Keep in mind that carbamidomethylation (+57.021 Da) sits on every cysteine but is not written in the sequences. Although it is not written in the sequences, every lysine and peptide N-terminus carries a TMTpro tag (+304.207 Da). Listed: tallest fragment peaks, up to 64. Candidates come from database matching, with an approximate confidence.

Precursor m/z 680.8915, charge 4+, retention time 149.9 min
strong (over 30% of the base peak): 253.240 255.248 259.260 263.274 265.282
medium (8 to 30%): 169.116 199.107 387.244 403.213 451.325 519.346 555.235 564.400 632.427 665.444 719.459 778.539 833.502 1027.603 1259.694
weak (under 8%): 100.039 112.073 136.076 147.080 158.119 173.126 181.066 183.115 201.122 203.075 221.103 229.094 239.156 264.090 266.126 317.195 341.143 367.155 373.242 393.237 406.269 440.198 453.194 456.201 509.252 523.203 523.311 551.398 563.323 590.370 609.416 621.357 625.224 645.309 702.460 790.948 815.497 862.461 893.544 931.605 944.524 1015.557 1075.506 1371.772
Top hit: TILSNQTVNIPENVDITLK 90%
Molecular formula: C108[13C]14H208N26[15N]4O38
Mass error: -9.1 ppm
Explained intensity: 19%
Bonds covered: 9 of 18
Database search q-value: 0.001
Stretches of unproven order: Q6-D15
Peak identities:
| m/z | ion |
|---|---|
| 406.269 | b1 |
| 451.325 | y1 |
| 519.346 | b2 |
| 564.400 | y2 |
| 632.427 | b3 |
| 665.444 | y3 |
| 719.459 | b4 |
| 778.539 | y4 |
| 815.497 | b5-H2O |
| 833.502 | b5 |
| 944.524 | y14++ |
| 1371.772 | b10-NH3 |

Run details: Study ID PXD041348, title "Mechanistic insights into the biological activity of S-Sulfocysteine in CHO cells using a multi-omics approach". The sample material stems from Cricetulus griseus. Proteolytic enzyme: trypsin. The data come from timsTOF Pro.